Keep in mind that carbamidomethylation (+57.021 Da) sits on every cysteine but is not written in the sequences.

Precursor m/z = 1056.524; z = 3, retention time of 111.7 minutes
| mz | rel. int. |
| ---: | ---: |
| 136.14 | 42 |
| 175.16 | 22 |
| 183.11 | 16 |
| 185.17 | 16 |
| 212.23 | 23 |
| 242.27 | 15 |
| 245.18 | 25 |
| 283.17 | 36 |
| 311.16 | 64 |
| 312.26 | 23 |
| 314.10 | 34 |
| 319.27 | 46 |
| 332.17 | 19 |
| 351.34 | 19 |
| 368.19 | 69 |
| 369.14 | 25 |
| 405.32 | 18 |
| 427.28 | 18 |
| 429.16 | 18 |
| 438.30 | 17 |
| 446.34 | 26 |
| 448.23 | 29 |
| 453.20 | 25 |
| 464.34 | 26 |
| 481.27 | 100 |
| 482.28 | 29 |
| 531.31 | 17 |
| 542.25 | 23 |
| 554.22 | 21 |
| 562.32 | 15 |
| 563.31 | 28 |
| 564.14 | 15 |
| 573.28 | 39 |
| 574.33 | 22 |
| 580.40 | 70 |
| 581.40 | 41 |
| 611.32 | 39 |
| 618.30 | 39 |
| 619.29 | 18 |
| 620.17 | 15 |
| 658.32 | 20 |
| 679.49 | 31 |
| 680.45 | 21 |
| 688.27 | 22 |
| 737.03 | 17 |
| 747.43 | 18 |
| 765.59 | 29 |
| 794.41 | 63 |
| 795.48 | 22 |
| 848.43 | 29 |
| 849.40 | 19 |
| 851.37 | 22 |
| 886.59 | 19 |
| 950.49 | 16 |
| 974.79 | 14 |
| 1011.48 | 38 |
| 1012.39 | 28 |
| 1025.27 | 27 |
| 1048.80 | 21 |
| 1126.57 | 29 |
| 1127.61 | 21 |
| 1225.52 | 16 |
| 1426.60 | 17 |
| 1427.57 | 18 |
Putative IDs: {"(+26)-QGVGLVVDPM(ox)SLQYLVGGSVDYTEGLEGSR": "90%"}
Mods: an acetaldehyde adduct on the N-terminus and oxidation on M10 | Calculated mass: 3166.5492 Da | Intensity explained: 61% | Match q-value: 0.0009
Labelled peaks:
136.14	immonium Y
175.16	y1
212.23	b2
245.18	y2-NH3
283.17	a3
311.16	b3
319.27	y3
368.19	b4
369.14	b4 isotope
448.23	y4
464.34	b5-NH3
481.27	b5
482.28	b5 isotope
562.32	b6-H2O
563.31	b6-NH3 or b11^2
580.40	b6
618.30	y6
619.29	y6 isotope
679.49	b7
747.43	y7
765.59	b14^2
794.41	b8
795.48	b8 isotope
848.43	y8
849.40	y8 isotope
1011.48	y9
1012.39	y9 isotope
1126.57	y10
1127.61	y10 isotope
1225.52	y11
1426.60	y14
1427.57	y14 isotope

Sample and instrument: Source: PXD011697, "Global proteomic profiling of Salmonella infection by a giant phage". Sample conditions: organism: Salmonella enterica serovar Typhimurium; material: cells; medium: M9CA medium with glucose. The sample was digested using trypsin. Mass spectrometer used: Orbitrap Fusion Lumos. MS2 resolution: low (0.5 m/z tolerance).